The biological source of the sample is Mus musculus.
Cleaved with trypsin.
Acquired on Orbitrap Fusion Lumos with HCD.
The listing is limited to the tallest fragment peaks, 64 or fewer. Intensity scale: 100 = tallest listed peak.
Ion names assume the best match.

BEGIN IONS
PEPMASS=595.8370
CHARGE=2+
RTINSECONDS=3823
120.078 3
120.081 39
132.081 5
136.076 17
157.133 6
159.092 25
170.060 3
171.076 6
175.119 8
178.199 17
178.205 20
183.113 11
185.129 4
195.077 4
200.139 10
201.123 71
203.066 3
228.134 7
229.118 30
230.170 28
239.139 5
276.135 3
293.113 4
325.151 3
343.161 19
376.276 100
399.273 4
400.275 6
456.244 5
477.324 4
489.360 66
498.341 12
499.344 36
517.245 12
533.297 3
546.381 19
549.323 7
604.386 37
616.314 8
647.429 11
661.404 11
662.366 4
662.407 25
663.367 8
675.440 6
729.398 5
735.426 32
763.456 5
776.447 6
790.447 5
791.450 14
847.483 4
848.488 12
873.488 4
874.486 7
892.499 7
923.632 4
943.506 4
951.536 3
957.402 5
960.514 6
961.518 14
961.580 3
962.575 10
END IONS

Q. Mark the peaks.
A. 200.139 int(LN-CO), 201.123 a2+, 228.134 int(LN), 229.118 b2+, 230.170 whole tag, 325.151 b3-H2O+, 343.161 b3+, 376.276 y1+, 456.244 b4+, 489.360 y2+, 604.386 y3+, 735.426 y4+

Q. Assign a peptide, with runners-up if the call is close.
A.
#1 DLNLMDIK(+229.16)	99%

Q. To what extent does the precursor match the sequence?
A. With a calculated m/z of 595.8363, the error comes to +1.3 ppm.